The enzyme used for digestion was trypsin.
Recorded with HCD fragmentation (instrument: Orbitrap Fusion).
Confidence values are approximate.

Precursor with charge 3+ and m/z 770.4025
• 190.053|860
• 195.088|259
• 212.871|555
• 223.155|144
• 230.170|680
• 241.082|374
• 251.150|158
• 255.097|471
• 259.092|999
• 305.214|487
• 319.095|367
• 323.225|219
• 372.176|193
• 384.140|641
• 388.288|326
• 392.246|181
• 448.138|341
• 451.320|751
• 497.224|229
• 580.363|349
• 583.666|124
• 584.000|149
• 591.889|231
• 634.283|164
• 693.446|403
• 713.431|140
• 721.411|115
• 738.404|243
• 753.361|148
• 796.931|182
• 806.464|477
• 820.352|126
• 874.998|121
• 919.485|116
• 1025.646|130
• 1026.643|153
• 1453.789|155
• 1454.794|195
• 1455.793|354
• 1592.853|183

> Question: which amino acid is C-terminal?
Lysine, i.e. K.

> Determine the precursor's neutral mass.
Neutral mass: 2308.186 Da; formula: (m/z − 1.00728) × 3.

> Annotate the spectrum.
451.32 (y1), 580.36 (y2), 693.45 (y3), 591.89 (y5++), 713.43 (y7++), 806.46 (y9++), 875.00 (y10++), 190.05 (b1), 319.10 (b2), 448.14 (b3), 255.10 (b2-CH4SO), 384.14 (b3-CH4SO), 497.22 (b4-CH4SO), 634.28 (b5-CH4SO), 820.35 (b7-CH4SO), 372.18 (internal EEL), 305.21 (cleaved tag)

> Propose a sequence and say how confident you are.
[Acetyl]-M[Oxidation]EELHGENEGK[TMTpro]LEK[TMTpro] [almost certain, 99%]